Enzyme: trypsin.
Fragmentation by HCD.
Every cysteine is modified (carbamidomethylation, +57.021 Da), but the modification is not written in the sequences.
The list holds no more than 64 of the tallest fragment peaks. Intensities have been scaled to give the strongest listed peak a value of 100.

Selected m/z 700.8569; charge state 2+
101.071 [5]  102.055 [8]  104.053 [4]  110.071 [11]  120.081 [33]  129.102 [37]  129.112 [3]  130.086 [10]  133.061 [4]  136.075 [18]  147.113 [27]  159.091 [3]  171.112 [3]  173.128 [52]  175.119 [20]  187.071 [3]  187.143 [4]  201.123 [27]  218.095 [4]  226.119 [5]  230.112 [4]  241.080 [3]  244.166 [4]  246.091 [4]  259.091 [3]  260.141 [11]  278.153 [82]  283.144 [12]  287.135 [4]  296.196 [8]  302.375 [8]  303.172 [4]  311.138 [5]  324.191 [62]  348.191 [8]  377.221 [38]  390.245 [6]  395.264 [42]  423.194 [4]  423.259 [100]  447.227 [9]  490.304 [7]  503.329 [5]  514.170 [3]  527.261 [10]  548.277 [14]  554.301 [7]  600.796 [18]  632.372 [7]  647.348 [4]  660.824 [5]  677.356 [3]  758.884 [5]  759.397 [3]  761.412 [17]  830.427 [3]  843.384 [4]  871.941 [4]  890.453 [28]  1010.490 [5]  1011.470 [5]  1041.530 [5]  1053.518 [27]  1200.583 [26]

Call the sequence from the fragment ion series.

A neutral mass of 1399.699 Da follows from the precursor at m/z 700.8569 with charge 2+.

y ions read from the C-terminal end; the starting point is water plus a proton (19.018):
y1 175.119: +156.101 = R
y3 390.245: +215.126 = a gap (could be K + S, in either order)
y4 503.329: +113.084 = L/I
y5 632.372: +129.043 = E
y6 761.412: +129.040 = E
y7 890.453: +129.041 = E
y8 1053.518: +163.065 = Y
y9 1200.583: +147.065 = F
Step from the final y ion to the whole peptide (MH+): 200.12 = a gap (could be L/I + S, or T + V, in either order)

b series from the N-terminal end, starting value H+ (1.007):
b2 201.123: +200.116 = a gap (could be L/I + S, or T + V, in either order)
b3 348.191: +147.068 = F
b? 1011.470: +663.279 = a gap (residues unknown)
Subtracting water and the last b ion from MH+: 371.23 = a gap (residues unknown)

Putting the steps together: <gap 200.116>FYEEEL<gap 215.126>R. This is not a full sequence. L = Leu or Ile.

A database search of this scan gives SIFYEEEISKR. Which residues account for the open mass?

200.116 Da is SI, whose residues add up to 200.116.
215.126 Da is SK, whose residues add up to 215.127.
Peptide mass: 1399.698 Da (calculated).

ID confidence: very high
Fragment annotation:
  175.119 y_1
  390.245 y_3
  503.329 y_4
  632.372 y_5
  761.412 y_6
  890.453 y_7
  1053.518 y_8
  527.261 y_8²⁺
  1200.583 y_9
  600.796 y_9²⁺
  201.123 b_2
  348.191 b_3
  1011.470 b_8
  173.128 a_2
  102.055 Imm-E
  120.081 Imm-F
  129.112 Imm-R
  136.075 Imm-Y